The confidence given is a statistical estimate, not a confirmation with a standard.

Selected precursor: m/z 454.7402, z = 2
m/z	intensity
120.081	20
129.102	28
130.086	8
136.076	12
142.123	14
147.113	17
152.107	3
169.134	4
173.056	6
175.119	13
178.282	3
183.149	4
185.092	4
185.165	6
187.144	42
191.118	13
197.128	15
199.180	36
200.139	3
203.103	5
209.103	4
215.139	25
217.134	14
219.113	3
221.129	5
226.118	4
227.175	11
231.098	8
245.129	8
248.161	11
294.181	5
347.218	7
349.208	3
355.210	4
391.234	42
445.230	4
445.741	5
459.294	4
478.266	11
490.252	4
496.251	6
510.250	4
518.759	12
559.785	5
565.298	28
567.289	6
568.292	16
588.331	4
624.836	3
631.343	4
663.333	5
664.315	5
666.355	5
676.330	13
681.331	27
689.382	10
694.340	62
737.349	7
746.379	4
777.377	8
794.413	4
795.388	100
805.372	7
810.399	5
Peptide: ITESSPFK
Probability: 0.99
Modifications: none
Formula: C41H65N9O14
From protein: Adenosine deaminase domain-containing protein 1 (Adad1, Q5SUE7)
Position in protein: 535-542
Order taken from the database: none
Identified fragments:
120.081	20	imm F
129.102	28	y1-18
130.086	8	y1-17
136.076	12	?
142.123	14	?
147.113	17	y1
152.107	3	?
169.134	4	?
173.056	6	?
175.119	13	?
178.282	3	?
183.149	4	?
185.092	4	internal SP
185.165	6	?
187.144	42	a2
191.118	13	?
197.128	15	b2-18
199.180	36	?
200.139	3	?
203.103	5	internal TE-28
209.103	4	?
215.139	25	b2
217.134	14	internal PF-28
219.113	3	?
221.129	5	?
226.118	4	?
227.175	11	?
231.098	8	internal TE
245.129	8	internal PF
248.161	11	?
294.181	5	y2
347.218	7	?
349.208	3	?
355.210	4	?
391.234	42	y3
445.230	4	?
445.741	5	?
459.294	4	?
478.266	11	y4
490.252	4	?
496.251	6	?
510.250	4	?
518.759	12	?
559.785	5	?
565.298	28	y5
567.289	6	?
568.292	16	?
588.331	4	?
624.836	3	?
631.343	4	?
663.333	5	?
664.315	5	?
666.355	5	?
676.330	13	y6-18
681.331	27	?
689.382	10	?
694.340	62	y6
737.349	7	?
746.379	4	?
777.377	8	y7-18
794.413	4	?
795.388	100	y7
805.372	7	?
810.399	5	?

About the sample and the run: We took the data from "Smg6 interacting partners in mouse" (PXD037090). In terms of species, the sample is from Mus musculus. Sample details: material: chromatoid body from testis; genotype: Smg6 germ-cell conditional knockout (Ngn3-Cre); extract: DDX4 immunoprecipitation (chromatoid body isolation). enzyme=trypsin. Which instrument and fragmentation? LTQ Orbitrap Elite and HCD.